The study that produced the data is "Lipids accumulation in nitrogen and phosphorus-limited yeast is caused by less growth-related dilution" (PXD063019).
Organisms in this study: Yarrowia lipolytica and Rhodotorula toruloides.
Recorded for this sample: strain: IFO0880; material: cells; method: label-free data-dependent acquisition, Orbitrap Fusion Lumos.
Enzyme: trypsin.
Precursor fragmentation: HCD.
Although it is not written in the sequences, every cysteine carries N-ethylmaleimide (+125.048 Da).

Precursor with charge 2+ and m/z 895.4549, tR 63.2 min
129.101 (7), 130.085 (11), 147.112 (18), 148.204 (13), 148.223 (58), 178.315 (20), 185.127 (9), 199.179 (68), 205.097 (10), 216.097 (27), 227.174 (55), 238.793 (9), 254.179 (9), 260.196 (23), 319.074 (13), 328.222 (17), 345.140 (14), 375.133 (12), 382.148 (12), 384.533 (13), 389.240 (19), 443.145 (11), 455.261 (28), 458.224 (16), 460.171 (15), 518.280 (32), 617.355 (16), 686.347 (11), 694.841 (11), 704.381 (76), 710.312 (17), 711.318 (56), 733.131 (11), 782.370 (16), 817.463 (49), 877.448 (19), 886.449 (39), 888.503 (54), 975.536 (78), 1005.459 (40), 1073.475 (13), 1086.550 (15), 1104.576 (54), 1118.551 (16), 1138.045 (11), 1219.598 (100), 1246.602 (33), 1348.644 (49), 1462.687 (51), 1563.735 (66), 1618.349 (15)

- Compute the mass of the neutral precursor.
  1788.895 Da; that is (m/z − 1.00728) times 2.

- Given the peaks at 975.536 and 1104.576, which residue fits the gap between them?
  They sit 129.040 apart, and that matches glutamate (E) (residue mass 129.043).

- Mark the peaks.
  1219.60	y11
975.54	y9
704.38	y6
199.18	a2
1563.74	y14
227.17	b2
1104.58	y10
888.50	y8
1462.69	y13
817.46	y7
1348.64	y12
886.45	precursor-H2O++
518.28	y4
216.10	int. TN
260.20	y2
389.24	y3
147.11	y1
328.22	b3
782.37	y14++
458.22	int. LTNE
617.36	y5
345.14	int. TNE
130.09	y1-NH3
185.13	int. AL
129.10	y1-H2O

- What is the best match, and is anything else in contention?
  ILTNEDESALSVEELK
Probability correct: 99%
Could also be: n/a

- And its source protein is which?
  RHTO0S08e01354g1_1 (RHTO0S_08e01354g, A0A061B921, Rhodotorula toruloides), residues 389 to 404 (other genes whose proteins hold it: 3).